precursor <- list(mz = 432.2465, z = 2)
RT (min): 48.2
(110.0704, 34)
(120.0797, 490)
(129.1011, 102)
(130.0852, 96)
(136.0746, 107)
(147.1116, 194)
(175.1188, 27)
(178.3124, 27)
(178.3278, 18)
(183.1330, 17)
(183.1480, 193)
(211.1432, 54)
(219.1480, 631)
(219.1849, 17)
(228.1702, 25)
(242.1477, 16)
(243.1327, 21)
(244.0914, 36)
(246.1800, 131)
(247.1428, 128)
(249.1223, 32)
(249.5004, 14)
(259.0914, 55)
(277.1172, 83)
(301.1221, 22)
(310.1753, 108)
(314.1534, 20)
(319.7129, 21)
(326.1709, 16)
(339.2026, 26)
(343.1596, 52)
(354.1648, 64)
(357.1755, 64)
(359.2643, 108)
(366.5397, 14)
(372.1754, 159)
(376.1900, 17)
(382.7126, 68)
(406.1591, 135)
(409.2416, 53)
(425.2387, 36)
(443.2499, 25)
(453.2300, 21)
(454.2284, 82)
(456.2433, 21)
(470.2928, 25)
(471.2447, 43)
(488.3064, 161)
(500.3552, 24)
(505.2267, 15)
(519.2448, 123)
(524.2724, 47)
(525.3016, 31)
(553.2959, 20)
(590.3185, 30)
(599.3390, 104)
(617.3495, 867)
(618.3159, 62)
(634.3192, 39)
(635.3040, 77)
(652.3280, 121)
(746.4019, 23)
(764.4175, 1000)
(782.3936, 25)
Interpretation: VFEELVK (99%)
Mods: none
Precursor error: -1.8 ppm
Intensity explained: 77%
Cleavages seen: 6 of 6
Precursor neutral mass: 862.478 Da
Order not fixed by the main ion series: none
Fragment matches: {"147.1116": "y1", "246.1800": "y2", "359.2643": "y3", "488.3064": "y4", "617.3495": "y5", "764.4175": "y6", "382.7126": "y6^2", "247.1428": "b2", "376.1900": "b3", "505.2267": "b4", "618.3159": "b5", "129.1011": "y1-H2O", "130.0852": "y1-NH3", "228.1702": "y2-H2O", "470.2928": "y4-H2O", "599.3390": "y5-H2O", "746.4019": "y6-H2O", "219.1480": "a2", "590.3185": "a5", "243.1327": "int EL", "249.1223": "int FE-CO", "259.0914": "int EE", "277.1172": "int FE", "354.1648": "int EEL-H2O", "372.1754": "int EEL", "406.1591": "int FEE", "471.2447": "int EELV", "519.2448": "int FEEL", "120.0797": "imm(F)"}

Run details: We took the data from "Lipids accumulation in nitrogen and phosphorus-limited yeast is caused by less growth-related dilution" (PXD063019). The study's record names Yarrowia lipolytica and Rhodotorula toruloides. Digestion: trypsin. Fragmentation type: HCD.